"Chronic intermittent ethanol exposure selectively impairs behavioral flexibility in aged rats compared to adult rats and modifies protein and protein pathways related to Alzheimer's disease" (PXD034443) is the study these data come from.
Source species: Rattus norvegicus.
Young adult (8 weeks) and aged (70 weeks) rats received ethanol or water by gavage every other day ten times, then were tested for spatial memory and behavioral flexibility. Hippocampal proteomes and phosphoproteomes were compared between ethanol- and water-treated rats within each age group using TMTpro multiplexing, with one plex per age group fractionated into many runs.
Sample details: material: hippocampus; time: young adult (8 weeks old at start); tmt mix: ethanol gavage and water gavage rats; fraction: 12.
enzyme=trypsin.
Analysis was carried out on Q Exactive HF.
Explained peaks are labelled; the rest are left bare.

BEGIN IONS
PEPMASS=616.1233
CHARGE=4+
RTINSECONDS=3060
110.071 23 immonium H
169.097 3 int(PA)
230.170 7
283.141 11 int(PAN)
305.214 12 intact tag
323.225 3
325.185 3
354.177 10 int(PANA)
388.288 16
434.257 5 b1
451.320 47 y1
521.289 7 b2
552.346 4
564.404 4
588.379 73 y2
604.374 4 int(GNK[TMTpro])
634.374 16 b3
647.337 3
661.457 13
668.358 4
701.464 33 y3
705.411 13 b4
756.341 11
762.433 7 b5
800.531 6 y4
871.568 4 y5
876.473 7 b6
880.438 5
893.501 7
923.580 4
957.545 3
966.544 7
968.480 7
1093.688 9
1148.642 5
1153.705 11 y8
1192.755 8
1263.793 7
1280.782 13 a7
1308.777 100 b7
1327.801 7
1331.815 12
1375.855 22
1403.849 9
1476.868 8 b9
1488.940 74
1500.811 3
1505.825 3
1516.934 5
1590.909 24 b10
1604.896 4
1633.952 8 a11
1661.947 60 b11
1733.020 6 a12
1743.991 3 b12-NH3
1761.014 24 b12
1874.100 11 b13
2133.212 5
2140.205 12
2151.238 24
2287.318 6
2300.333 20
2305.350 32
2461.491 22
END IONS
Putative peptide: [TMTpro]-ESLAGNK[TMTpro]PANAVLHK[TMTpro]
Reliability: 0.99
Modified residues: a TMTpro tag on the N-terminus, a TMTpro tag on K7 and a TMTpro tag on K15; Molecular formula: C91[13C]21H188N24[15N]6O30; Calculated mass: 2460.4634 Da; Precursor error: +0.3 ppm; Bonds covered: 13 of 14; Neutral mass: 2460.464 Da; Order not shown by the fragments: P8-A9